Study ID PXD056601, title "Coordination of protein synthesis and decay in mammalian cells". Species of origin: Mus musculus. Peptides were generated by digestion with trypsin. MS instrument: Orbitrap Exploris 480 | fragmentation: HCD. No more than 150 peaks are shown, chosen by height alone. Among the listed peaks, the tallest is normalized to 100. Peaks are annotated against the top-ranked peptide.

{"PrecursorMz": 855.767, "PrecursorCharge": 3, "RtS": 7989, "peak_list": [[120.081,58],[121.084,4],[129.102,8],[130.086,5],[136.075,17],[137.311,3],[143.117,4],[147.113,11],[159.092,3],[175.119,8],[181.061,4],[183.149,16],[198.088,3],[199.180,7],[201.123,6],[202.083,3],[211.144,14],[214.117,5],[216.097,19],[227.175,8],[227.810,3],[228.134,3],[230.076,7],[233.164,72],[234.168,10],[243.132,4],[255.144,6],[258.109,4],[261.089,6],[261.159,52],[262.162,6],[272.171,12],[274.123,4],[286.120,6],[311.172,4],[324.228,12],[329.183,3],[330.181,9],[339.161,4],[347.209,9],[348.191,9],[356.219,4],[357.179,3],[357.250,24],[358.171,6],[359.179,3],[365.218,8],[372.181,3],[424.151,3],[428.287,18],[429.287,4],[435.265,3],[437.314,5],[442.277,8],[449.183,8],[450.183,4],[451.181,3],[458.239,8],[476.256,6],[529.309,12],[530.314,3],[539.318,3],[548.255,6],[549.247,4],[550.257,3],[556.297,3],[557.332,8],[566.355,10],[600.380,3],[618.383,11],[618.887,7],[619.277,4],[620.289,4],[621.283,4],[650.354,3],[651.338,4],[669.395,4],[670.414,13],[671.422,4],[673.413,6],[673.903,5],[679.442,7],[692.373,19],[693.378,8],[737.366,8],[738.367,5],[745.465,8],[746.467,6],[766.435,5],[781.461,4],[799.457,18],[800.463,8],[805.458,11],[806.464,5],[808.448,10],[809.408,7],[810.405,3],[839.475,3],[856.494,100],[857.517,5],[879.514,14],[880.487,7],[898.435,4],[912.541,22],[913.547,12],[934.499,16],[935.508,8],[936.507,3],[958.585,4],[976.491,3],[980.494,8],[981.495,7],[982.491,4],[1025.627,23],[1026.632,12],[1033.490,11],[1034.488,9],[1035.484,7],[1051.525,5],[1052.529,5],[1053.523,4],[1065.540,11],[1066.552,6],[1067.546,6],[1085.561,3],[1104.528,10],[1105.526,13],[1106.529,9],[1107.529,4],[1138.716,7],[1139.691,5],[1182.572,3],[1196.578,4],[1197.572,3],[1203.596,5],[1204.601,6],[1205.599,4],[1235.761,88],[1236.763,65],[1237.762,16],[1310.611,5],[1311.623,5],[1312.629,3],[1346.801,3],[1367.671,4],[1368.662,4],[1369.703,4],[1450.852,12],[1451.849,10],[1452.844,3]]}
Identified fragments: 136.08 [immonium Y], 159.09 [immonium W], 175.12 [y_1], 199.18 [a_2], 227.18 [b_2], 255.14 [y_2-NH3], 272.17 [y_2], 442.28 [y_4], 529.31 [y_5], 530.31 [y_5 isotope], 692.37 [y_6], 693.38 [y_6 isotope], 805.46 [y_7], 806.46 [y_7 isotope], 934.50 [y_8], 935.51 [y_8 isotope], 936.51 [y_8 2nd isotope], 1065.54 [y_9], 1066.55 [y_9 isotope], 1085.56 [b_10], 1196.58 [y_10], 1197.57 [y_10 isotope], 1310.61 [y_11], 1311.62 [y_11 isotope], 1312.63 [y_11 2nd isotope], 1369.70 [b_13]
What it could be:
#1 LLLNGWETASAVNMMELYSGLPR	99%
Molecular formula: C114H181N29O34S2
Calculated mass: 2564.2767 Da
Bonds covered: 12 of 22
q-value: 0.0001
Protein match: Leucine carboxyl methyltransferase 1 (Lcmt1, A2RTH5)
Location: 266-288
Protein's organism: Mus musculus
Measured neutral mass: 2564.279 Da